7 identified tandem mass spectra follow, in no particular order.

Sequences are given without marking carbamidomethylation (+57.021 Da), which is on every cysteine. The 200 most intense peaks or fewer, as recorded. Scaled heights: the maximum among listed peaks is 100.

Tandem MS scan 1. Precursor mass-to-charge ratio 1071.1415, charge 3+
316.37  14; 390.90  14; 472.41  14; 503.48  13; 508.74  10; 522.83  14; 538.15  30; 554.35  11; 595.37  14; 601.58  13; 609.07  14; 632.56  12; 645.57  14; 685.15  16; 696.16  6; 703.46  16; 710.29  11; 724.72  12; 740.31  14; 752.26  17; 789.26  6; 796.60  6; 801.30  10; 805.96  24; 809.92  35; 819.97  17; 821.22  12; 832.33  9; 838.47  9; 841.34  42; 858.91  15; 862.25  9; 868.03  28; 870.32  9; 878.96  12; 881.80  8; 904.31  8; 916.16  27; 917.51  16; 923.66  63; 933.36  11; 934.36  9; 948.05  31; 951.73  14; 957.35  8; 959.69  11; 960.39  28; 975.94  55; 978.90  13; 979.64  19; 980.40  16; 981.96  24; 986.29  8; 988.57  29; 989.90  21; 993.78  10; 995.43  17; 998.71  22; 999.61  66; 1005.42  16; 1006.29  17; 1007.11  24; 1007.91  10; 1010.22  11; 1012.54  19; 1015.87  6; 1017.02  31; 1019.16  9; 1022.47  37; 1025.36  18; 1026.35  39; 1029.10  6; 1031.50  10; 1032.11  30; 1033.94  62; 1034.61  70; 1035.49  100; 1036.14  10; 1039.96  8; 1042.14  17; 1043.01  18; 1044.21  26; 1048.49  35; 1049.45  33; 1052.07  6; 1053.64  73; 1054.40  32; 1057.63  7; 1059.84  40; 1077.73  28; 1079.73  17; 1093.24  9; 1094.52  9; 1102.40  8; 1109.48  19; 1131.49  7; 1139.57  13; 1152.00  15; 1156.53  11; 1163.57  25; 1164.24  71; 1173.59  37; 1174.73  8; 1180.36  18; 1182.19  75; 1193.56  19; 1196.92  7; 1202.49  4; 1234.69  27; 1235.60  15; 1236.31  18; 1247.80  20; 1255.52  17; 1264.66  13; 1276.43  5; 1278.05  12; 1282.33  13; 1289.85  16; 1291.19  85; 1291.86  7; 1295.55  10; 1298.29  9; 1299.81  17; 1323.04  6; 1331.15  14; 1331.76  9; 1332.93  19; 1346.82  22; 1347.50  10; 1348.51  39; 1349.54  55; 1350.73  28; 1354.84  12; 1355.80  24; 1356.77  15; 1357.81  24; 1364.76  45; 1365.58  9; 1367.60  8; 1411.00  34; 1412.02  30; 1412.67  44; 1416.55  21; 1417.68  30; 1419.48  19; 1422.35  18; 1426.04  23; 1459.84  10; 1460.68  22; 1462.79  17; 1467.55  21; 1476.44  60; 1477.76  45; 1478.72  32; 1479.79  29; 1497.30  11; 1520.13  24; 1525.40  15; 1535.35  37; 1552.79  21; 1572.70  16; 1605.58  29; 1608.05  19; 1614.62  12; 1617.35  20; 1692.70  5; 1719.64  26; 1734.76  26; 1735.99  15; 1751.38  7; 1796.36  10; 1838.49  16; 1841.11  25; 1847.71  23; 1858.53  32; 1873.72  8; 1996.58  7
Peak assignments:
503.48 → y(4)
632.56 → y(5) +E
703.46 → y(6) +A
832.33 → y(7) +E
933.36 → y(8) +T
1048.49 → y(9) +D
1163.57 → y(10) +D
1234.69 → y(11) +A
1348.51 → y(12) +N
1059.84 → y(19)(2+)
1323.04 → y(24)(2+)
1520.13 → y(27)(2+) +EHQ
752.26 → b(7)
1364.76 → b(13)
1025.36 → b(19)(2+)
1276.43 → b(12)-NH3
923.66 → b(17)-H2O(2+)
1015.87 → b(19)-H2O(2+)
868.03 → y(15)(2+) or b(16)(2+)
1460.68 → y(13)-NH3 or b(14)-NH3
1477.76 → y(13) or b(14)
1734.76 → y(15) or b(16)
1235.60 → y(11) 13C
1365.58 → b(13) 13C
Assignment: TAEHQGQDPESLALEQENADDTEAELQDK
Confidence in the match: very strong
Molecular formula: C130H203N37O58
Explained intensity: 15%
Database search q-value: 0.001

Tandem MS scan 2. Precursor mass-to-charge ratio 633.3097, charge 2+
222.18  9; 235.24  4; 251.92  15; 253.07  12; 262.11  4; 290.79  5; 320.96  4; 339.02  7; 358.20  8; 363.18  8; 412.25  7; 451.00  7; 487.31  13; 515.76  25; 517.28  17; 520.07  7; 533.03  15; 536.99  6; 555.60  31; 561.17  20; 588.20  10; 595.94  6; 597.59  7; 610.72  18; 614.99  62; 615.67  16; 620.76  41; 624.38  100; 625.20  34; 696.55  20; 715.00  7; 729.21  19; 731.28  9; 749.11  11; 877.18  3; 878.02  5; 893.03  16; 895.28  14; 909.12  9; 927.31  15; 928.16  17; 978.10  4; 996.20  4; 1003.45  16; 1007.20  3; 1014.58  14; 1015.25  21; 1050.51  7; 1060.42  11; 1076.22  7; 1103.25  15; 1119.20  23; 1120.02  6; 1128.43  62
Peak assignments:
517.28 → y(4)
729.21 → y(6) +PD
927.31 → y(8) +PT
1128.43 → y(10) +NS
251.92 → b(2) +HN
339.02 → b(3) +S
536.99 → b(5) +PT
749.11 → b(7) +PD
555.60 → y(10)-H2O(2+)
320.96 → b(3)-H2O
520.07 → b(5)-NH3
624.38 → prec-H2O(2+)
Assignment: HNSPTPDEQIK
Confidence in the match: very strong
Molecular formula: C53H84N16O20
Explained intensity: 34%
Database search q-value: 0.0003

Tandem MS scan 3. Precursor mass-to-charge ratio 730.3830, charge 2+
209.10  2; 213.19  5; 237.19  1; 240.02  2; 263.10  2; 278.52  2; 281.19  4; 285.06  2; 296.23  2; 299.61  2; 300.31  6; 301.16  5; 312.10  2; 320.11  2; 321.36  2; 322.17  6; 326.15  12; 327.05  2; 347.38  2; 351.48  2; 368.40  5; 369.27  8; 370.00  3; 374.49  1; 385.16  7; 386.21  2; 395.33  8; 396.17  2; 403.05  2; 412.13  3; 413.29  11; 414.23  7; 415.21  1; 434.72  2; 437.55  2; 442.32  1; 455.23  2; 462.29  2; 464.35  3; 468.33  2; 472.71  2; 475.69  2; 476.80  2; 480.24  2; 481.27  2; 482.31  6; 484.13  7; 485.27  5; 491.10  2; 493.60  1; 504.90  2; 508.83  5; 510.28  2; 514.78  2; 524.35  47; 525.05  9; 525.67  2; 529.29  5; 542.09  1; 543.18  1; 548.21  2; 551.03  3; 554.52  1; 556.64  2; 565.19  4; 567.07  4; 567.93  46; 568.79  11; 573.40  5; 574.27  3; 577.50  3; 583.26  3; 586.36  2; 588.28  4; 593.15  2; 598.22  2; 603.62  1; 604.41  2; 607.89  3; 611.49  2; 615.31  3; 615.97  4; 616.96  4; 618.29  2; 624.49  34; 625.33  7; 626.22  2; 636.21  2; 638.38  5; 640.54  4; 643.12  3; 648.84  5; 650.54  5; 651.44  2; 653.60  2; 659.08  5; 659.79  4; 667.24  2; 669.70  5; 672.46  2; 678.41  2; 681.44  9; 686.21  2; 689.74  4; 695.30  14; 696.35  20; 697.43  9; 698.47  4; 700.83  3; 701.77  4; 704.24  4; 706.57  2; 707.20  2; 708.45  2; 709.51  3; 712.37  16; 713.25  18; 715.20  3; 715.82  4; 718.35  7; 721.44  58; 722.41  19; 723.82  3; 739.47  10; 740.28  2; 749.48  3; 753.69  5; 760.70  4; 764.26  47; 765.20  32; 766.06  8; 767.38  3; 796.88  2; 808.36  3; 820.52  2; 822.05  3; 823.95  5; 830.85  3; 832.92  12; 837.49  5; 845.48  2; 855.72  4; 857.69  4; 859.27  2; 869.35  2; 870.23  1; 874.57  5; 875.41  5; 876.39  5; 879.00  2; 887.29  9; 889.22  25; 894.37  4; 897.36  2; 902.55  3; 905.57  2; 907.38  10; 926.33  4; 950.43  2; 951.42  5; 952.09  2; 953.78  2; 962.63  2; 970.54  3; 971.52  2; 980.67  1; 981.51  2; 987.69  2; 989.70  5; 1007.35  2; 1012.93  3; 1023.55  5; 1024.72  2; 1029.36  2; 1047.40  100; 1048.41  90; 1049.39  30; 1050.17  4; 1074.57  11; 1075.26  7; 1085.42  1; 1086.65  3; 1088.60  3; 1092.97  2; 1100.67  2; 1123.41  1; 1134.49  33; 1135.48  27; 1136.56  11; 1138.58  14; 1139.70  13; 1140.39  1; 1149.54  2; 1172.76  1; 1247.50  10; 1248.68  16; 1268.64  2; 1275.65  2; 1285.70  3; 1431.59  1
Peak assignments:
322.17 → y(2) +FR
667.24 → y(5) +ETD
764.26 → y(6) +P
1047.40 → y(8) +PW
524.35 → y(8)(2+)
1134.49 → y(9) +S
567.93 → y(9)(2+)
1247.50 → y(10) +L
624.49 → y(10)(2+)
213.19 → b(2) +VL
326.15 → b(3) +L
413.29 → b(4) +S
696.35 → b(6) +PW
1023.55 → b(9) +PET
1138.58 → b(10) +D
395.33 → b(4)-H2O
678.41 → b(6)-H2O
482.31 → a(5)
721.44 → prec-H2O(2+)
396.17 → b(4)-H2O 13C
697.43 → b(6) 13C
1024.72 → b(9) 13C
1135.48 → y(9) 13C
Assignment: VLLSPWPETDFR
Confidence in the match: very strong
Molecular formula: C69H102N16O19
Explained intensity: 38%
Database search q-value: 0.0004

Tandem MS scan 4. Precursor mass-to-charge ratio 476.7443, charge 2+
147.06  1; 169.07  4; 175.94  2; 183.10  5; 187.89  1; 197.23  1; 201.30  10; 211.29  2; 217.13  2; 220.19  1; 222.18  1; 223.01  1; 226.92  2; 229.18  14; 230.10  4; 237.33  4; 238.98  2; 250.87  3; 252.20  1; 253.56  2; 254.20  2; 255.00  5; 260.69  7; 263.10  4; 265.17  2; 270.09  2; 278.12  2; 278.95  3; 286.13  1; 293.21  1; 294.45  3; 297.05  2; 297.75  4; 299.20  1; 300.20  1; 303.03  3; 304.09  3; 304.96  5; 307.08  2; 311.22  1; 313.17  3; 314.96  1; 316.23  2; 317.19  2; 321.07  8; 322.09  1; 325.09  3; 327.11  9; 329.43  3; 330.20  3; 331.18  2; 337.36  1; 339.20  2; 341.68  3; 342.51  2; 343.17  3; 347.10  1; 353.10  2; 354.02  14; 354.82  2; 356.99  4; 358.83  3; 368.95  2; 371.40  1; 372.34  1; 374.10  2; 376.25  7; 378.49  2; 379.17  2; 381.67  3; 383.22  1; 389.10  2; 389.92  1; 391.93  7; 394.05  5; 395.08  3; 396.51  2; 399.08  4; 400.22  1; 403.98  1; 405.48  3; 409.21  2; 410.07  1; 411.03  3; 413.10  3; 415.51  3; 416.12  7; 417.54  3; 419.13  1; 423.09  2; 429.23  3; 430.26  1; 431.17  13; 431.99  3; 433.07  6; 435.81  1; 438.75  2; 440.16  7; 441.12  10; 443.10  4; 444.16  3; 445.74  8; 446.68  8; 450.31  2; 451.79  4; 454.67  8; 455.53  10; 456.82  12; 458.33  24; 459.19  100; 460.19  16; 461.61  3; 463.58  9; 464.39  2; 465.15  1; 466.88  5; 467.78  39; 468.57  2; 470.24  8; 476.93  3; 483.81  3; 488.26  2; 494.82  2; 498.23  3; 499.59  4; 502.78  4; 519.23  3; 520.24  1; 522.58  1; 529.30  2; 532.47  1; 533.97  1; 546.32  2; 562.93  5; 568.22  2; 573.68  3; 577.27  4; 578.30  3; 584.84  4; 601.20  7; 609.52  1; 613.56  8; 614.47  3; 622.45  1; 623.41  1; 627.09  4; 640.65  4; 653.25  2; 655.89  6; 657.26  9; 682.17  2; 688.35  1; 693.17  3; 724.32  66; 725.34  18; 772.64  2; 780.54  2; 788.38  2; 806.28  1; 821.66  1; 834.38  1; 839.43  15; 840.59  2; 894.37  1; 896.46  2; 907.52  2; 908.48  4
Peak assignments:
577.27 → y(5)
724.32 → y(6) +F
839.43 → y(7) +D
229.18 → b(2) +LD
376.25 → b(3) +F
354.02 → y(6)-H2O(2+)
788.38 → b(7)-H2O
201.30 → a(2)
467.78 → prec-H2O(2+)
725.34 → y(6) 13C
840.59 → y(7) 13C
Assignment: LDFMDALK
Confidence in the match: strong
Molecular formula: C43H69N9O13S
Explained intensity: 24%
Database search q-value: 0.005

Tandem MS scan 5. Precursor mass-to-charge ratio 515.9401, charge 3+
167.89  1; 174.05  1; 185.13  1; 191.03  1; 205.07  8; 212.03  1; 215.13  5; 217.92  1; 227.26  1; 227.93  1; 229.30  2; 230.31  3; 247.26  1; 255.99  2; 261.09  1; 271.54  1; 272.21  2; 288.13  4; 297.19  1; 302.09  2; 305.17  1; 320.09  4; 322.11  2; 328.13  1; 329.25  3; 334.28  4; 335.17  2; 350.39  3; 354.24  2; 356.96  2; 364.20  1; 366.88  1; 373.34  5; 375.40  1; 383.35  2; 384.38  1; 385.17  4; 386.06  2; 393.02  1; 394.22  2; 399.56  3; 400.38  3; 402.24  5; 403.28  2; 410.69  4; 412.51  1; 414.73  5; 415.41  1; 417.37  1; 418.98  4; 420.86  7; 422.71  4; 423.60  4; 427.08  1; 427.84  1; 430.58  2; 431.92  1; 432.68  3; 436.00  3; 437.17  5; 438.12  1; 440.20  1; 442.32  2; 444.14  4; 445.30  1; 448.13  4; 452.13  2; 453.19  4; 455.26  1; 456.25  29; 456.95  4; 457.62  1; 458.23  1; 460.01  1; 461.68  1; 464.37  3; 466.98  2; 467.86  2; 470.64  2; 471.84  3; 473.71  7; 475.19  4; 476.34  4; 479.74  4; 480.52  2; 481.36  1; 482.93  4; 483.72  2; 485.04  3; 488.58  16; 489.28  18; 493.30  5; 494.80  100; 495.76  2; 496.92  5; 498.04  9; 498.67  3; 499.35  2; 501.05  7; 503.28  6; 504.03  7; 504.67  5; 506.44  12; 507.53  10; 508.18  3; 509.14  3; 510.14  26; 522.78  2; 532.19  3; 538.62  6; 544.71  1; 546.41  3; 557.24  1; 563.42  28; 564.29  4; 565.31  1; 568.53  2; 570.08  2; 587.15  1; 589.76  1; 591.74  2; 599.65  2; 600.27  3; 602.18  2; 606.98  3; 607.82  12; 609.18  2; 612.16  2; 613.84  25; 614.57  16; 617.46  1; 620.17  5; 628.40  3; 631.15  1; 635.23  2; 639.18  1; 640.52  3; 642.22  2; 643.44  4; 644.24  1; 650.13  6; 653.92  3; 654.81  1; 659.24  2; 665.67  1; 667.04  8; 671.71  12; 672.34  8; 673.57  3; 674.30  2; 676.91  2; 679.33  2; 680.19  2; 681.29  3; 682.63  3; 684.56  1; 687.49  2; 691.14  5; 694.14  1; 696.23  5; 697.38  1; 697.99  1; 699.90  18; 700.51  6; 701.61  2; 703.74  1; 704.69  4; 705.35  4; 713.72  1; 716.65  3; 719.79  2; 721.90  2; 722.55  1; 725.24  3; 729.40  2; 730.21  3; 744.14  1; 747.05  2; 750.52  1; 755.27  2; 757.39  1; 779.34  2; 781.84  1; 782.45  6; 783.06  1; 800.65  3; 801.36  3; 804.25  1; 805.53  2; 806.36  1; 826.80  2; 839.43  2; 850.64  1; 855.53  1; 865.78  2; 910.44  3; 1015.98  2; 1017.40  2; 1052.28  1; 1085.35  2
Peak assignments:
373.34 → y(3) +PTR
456.25 → y(8)(2+)
563.42 → y(10)(2+) +VD
613.84 → y(11)(2+) +T
671.71 → y(12)(2+) +D
699.90 → y(13)(2+) +G
205.07 → b(2) +M(+15.99)G
320.09 → b(3) +D
635.23 → b(6) +TVD
510.14 → prec-H2O(3+)
Assignment: M(+15.99)GDTVDIVGLRPTR
Confidence in the match: very strong
Molecular formula: C64H112N20O22S
Explained intensity: 20%
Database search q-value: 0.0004

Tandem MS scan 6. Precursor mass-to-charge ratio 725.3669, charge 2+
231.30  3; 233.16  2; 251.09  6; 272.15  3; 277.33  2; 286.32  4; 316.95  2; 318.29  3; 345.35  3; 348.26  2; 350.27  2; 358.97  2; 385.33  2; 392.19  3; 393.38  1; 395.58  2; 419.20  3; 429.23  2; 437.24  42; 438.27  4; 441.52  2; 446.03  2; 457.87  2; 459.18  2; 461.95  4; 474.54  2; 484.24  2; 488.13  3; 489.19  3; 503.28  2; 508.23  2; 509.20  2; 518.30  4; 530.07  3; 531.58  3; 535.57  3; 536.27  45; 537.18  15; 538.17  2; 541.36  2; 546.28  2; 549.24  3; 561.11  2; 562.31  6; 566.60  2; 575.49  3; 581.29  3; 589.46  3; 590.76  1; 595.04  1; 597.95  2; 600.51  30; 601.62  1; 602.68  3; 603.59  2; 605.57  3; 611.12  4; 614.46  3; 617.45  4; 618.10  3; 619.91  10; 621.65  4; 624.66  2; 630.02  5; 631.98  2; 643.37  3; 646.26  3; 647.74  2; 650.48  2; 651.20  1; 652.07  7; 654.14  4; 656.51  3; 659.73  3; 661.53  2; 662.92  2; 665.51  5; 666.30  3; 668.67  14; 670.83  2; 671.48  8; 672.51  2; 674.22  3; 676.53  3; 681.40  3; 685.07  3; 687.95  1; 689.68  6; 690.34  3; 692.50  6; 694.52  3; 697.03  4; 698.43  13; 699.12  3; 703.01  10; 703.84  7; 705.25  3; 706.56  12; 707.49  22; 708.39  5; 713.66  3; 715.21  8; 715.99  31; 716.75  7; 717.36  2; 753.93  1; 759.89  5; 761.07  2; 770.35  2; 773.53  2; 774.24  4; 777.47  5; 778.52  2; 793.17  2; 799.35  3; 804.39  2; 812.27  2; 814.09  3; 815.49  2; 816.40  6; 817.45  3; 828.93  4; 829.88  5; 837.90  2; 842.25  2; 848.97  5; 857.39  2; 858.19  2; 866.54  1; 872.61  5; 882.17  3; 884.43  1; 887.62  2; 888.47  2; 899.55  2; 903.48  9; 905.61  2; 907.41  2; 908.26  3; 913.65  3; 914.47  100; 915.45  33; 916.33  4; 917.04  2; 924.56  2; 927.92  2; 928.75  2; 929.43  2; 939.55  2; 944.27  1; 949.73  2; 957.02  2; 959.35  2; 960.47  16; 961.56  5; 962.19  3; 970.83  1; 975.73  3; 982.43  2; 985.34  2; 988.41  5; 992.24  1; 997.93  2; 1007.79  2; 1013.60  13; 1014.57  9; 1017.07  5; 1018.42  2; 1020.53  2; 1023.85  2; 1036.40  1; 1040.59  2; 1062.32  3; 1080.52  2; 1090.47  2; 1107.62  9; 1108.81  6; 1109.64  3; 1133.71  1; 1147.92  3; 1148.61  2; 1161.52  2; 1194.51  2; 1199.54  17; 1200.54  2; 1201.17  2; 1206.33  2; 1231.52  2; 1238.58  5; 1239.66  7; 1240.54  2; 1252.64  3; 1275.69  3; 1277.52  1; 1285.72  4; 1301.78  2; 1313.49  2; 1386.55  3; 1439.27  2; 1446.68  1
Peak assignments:
914.47 → y(8)
1013.60 → y(9) +V
1199.54 → y(10) +W
600.51 → y(10)(2+)
251.09 → b(2) +SY
437.24 → b(3) +W
536.27 → b(4) +V
671.48 → y(6)-NH3
233.16 → b(2)-H2O
419.20 → b(3)-H2O
518.30 → b(4)-H2O
1285.72 → b(11)-H2O
508.23 → a(4)
715.99 → prec-H2O(2+)
438.27 → b(3) 13C
537.18 → b(4) 13C
672.51 → y(6)-NH3 13C
915.45 → y(8) 13C
1014.57 → y(9) 13C
1200.54 → y(10) 13C
Assignment: SYWVPEIEEAVK
Confidence in the match: very strong
Molecular formula: C68H100N14O21
Explained intensity: 39%
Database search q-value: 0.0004

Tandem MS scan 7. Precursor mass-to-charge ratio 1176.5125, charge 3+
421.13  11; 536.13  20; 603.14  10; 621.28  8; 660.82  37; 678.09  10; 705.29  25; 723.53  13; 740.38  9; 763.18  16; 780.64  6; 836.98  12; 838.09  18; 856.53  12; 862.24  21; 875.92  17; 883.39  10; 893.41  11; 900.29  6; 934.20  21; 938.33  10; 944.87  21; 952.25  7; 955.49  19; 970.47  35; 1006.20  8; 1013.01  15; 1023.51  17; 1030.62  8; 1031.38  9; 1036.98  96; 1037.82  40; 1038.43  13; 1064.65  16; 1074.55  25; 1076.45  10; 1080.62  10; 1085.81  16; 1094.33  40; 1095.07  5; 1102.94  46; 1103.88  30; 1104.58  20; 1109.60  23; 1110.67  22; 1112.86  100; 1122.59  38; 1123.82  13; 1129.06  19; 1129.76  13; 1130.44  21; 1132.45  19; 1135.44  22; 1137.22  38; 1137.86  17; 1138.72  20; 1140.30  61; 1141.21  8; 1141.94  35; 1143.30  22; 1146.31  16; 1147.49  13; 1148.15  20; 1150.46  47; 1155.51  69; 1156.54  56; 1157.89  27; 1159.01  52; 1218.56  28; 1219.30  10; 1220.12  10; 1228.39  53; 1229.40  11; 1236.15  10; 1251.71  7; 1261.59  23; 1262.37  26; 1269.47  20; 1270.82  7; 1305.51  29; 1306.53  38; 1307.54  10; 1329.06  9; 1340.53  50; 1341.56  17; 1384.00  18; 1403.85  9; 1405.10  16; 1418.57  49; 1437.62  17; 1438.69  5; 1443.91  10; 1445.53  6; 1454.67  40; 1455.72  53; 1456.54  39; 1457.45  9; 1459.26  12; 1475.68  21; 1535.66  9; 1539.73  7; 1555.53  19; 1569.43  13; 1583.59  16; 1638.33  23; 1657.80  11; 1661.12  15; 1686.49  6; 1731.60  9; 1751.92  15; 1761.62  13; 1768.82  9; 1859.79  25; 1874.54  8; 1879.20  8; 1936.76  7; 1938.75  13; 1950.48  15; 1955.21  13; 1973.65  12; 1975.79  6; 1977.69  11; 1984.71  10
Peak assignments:
621.28 → y(5)
763.18 → y(7) +AA
1218.56 → y(11)
1305.51 → y(12) +S
1555.53 → y(14) +SY
1874.54 → y(17) +GFD
938.33 → y(17)(2+)
1975.79 → y(18) +T
1036.98 → y(19)(2+) +P
1094.33 → y(20)(2+) +D
1130.44 → y(21)(2+) +A
1228.39 → y(23)(2+) +PV
1122.59 → y(32)(3+)
1269.47 → b(12)
1340.53 → b(13) +A
1455.72 → b(14) +D
1030.62 → b(20)(2+)
1155.51 → b(22)(2+) +YS
1261.59 → b(24)(2+) +PD
1418.57 → b(27)(2+) +DQA
1583.59 → b(30)(2+) +AEE
900.29 → y(16)-H2O(2+)
1251.71 → b(12)-H2O
1437.62 → b(14)-H2O
1341.56 → b(13) 13C
1438.69 → b(14)-H2O 13C
1456.54 → b(14) 13C
Assignment: YGLVDHAETSPVADPTGFDSYSPDDQAAEETDK
Confidence in the match: strong
Molecular formula: C151H219N37O61
Explained intensity: 29%
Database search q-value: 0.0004

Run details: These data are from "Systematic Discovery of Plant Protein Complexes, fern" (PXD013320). Sample from Ceratopteris richardii. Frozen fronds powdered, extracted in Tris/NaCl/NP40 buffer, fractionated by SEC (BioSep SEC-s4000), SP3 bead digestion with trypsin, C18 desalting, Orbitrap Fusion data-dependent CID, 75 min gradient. The sample was digested using trypsin. Instrument for these spectra: Orbitrap Fusion. Fragment m/z values are accurate only to about 0.5.